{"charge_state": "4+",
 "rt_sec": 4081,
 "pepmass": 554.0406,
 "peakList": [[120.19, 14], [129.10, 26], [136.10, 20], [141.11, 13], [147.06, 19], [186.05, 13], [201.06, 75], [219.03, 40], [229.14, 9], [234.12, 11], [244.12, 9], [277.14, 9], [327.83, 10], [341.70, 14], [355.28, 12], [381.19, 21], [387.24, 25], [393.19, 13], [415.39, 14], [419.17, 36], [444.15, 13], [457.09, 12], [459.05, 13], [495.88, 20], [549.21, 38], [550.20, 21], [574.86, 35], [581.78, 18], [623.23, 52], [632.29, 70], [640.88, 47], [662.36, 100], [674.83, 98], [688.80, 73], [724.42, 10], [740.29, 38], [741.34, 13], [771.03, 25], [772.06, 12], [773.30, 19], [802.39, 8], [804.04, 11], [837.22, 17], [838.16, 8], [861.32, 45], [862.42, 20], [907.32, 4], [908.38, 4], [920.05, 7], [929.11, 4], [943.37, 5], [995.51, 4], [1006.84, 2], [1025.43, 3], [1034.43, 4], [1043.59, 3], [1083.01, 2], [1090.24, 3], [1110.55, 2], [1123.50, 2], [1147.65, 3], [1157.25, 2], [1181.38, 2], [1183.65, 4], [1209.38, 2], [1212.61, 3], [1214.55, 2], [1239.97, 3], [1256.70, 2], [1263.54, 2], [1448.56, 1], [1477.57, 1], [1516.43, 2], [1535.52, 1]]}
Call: DLPRIEGRPGATLPPM[+15.9949]DFSK
How sure: very strong
Elemental formula: C97H157N27O30S
Precursor error: +1.0 ppm
Backbone bonds with an ion: 8 of 19
Annotated peaks: y1 at 147.06, y2 at 234.12, y3 at 381.19, y6 at 740.29, y7 at 837.22, y7++ at 419.17, y18+++ at 662.36, b2 at 229.14, b6 at 724.42, b12 at 1263.54, b12++ at 632.29, b13++ at 688.80, y1-H2O at 129.10, b12-H2O++ at 623.23, a2 at 201.06, p-H2O++++ at 549.21, immonium F at 120.19, y6 isotope at 741.34, y7 isotope at 838.16

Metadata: organism=Xenopus laevis. The sample: material: egg extract; extract: biotinylated H3.3 N-terminal tail peptide pull-down, streptavidin beads. Cleavage enzyme: trypsin. Peptides were fragmented with HCD and the spectra were recorded on Orbitrap Fusion. Fragment masses are of low resolution, good to about 0.5 m/z.